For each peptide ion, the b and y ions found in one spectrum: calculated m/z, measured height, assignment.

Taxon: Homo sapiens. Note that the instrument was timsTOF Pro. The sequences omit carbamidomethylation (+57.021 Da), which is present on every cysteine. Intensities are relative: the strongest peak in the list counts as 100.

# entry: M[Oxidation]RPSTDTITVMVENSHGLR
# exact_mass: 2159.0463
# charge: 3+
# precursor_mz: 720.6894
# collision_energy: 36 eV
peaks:
mz:456.238 ab:65 <y8(2+)>
mz:510.245 ab:35 <b9(2+)>
mz:521.759 ab:95 <y9(2+)>
mz:569.315 ab:32 <y5>
mz:683.358 ab:56 <y6>
mz:704.303 ab:100 <b6>
mz:796.376 ab:44 <b14(2+)>
mz:805.351 ab:18 <b7>
mz:812.401 ab:33 <y7>
mz:911.469 ab:58 <y8>
mz:918.435 ab:41 <b8>
mz:1042.510 ab:34 <y9>
mz:1118.551 ab:81 <b10>
mz:1242.626 ab:14 <y11>
END

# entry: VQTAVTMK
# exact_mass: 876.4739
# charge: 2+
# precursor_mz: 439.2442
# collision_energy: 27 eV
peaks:
mz:329.182 ab:100 <b3>
mz:379.201 ab:69 <y3>
mz:478.269 ab:64 <y4>
mz:549.307 ab:62 <y5>
mz:650.354 ab:84 <y6>
mz:778.413 ab:68 <y7>
END

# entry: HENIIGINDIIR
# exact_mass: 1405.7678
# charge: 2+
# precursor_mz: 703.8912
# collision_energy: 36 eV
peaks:
mz:267.109 ab:33 <b2>
mz:381.152 ab:73 <b3>
mz:401.287 ab:48 <y3>
mz:494.236 ab:63 <b4>
mz:516.314 ab:32 <y4>
mz:607.320 ab:44 <b5>
mz:630.357 ab:42 <y5>
mz:664.341 ab:27 <b6>
mz:743.441 ab:29 <y6>
mz:777.425 ab:28 <b7>
mz:800.462 ab:100 <y7>
mz:891.468 ab:4 <b8>
mz:913.547 ab:86 <y8>
mz:1006.495 ab:26 <b9>
mz:1026.631 ab:46 <y9>
mz:1119.579 ab:17 <b10>
mz:1140.674 ab:70 <y10>
mz:1232.663 ab:9 <b11>
mz:1269.716 ab:39 <y11>
END

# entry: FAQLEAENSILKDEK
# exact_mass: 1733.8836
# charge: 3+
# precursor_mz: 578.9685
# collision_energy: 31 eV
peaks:
mz:276.155 ab:41 <y2>
mz:347.171 ab:67 <b3>
mz:460.255 ab:58 <b4>
mz:519.277 ab:66 <y4>
mz:573.804 ab:84 <y10(2+)>
mz:632.361 ab:100 <y5>
mz:638.325 ab:87 <y11(2+)>
mz:660.335 ab:57 <b6>
mz:694.867 ab:76 <y12(2+)>
mz:745.445 ab:45 <y6>
mz:794.415 ab:16 <y14(2+)>
mz:832.477 ab:41 <y7>
mz:946.520 ab:37 <y8>
mz:990.453 ab:66 <b9>
mz:1075.563 ab:21 <y9>
mz:1146.600 ab:46 <y10>
mz:1275.643 ab:12 <y11>
END

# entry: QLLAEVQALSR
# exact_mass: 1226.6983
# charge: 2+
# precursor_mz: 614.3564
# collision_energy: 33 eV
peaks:
mz:574.331 ab:37 <y5>
mz:673.399 ab:100 <y6>
mz:782.441 ab:49 <b7>
mz:802.442 ab:34 <y7>
mz:873.479 ab:55 <y8>
mz:986.563 ab:32 <y9>
END

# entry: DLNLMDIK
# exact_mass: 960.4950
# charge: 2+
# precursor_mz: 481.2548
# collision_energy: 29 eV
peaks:
mz:260.197 ab:83 <y2>
mz:343.161 ab:100 <b3>
mz:375.224 ab:73 <y3>
mz:456.245 ab:52 <b4>
mz:506.264 ab:97 <y4>
mz:619.348 ab:48 <y5>
mz:733.391 ab:78 <y6>
END

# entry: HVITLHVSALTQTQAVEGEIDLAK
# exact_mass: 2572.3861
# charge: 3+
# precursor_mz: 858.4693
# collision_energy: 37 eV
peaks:
mz:400.742 ab:88 <b7(2+)>
mz:446.261 ab:28 <y4>
mz:451.266 ab:75 <b4>
mz:479.777 ab:88 <b9(2+)>
mz:536.319 ab:65 <b10(2+)>
mz:564.350 ab:58 <b5>
mz:586.812 ab:100 <y11(2+)>
mz:586.843 ab:80 <b11(2+)>
mz:650.872 ab:52 <b12(2+)>
mz:701.396 ab:80 <b13(2+)>
mz:701.409 ab:44 <b6>
mz:745.409 ab:37 <y7>
mz:765.425 ab:67 <b14(2+)>
mz:800.478 ab:73 <b7>
mz:800.944 ab:99 <b15(2+)>
mz:874.452 ab:58 <y8>
mz:887.510 ab:69 <b8>
mz:914.999 ab:61 <b17(2+)>
mz:943.510 ab:71 <b18(2+)>
mz:958.547 ab:74 <b9>
mz:973.520 ab:75 <y9>
mz:1044.557 ab:53 <y10>
mz:1064.573 ab:61 <b20(2+)>
mz:1071.631 ab:85 <b10>
mz:1169.137 ab:38 <y22(2+)>
mz:1172.616 ab:61 <y11>
mz:1172.679 ab:16 <b11>
mz:1214.148 ab:16 <b23(2+)>
mz:1273.663 ab:27 <y12>
mz:1300.737 ab:34 <b12>
mz:1401.722 ab:44 <y13>
END

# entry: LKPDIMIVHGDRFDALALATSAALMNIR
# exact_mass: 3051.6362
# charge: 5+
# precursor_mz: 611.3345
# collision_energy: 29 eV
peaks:
mz:402.246 ab:47 <y3>
mz:533.286 ab:43 <y4>
mz:646.370 ab:36 <y5>
mz:717.408 ab:100 <y6>
mz:788.445 ab:27 <y7>
mz:811.475 ab:24 <b7>
mz:875.477 ab:22 <y8>
mz:911.488 ab:38 <b16(2+)>
mz:947.006 ab:65 <b17(2+)>
mz:976.524 ab:35 <y9>
END

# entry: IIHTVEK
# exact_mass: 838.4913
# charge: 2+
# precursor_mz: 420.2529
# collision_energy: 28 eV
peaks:
mz:364.234 ab:21 <b3>
mz:465.282 ab:67 <b4>
mz:476.271 ab:67 <y4>
mz:613.330 ab:100 <y5>
mz:726.414 ab:60 <y6>
END

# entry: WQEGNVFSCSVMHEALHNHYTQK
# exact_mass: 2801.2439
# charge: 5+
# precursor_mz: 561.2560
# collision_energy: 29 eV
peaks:
mz:315.145 ab:28 <b2>
mz:539.282 ab:42 <y4>
mz:615.252 ab:23 <b5>
mz:676.341 ab:42 <y5>
mz:689.337 ab:100 <y11(2+)>
mz:714.321 ab:36 <b6>
mz:754.857 ab:44 <y12(2+)>
mz:781.829 ab:39 <b13(2+)>
mz:790.384 ab:63 <y6>
mz:804.391 ab:43 <y13(2+)>
mz:847.907 ab:42 <y14(2+)>
mz:927.443 ab:23 <y7>
mz:927.922 ab:50 <y15(2+)>
mz:1044.973 ab:59 <y17(2+)>
mz:1111.564 ab:34 <y9>
mz:1377.666 ab:26 <y11>
END

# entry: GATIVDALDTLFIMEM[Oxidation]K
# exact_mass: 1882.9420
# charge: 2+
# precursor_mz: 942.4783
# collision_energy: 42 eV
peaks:
mz:343.198 ab:63 <b4>
mz:442.266 ab:97 <b5>
mz:554.231 ab:63 <y4>
mz:557.293 ab:55 <b6>
mz:628.330 ab:48 <b7>
mz:667.315 ab:100 <y5>
mz:741.414 ab:62 <b8>
mz:814.384 ab:35 <y6>
mz:856.441 ab:33 <b9>
mz:927.468 ab:48 <y7>
mz:957.489 ab:29 <b10>
mz:1143.542 ab:25 <y9>
mz:1256.626 ab:35 <y10>
mz:1327.664 ab:45 <y11>
mz:1330.725 ab:15 <b13>
mz:1442.691 ab:37 <y12>
mz:1541.759 ab:6 <y13>
mz:1654.843 ab:25 <y14>
END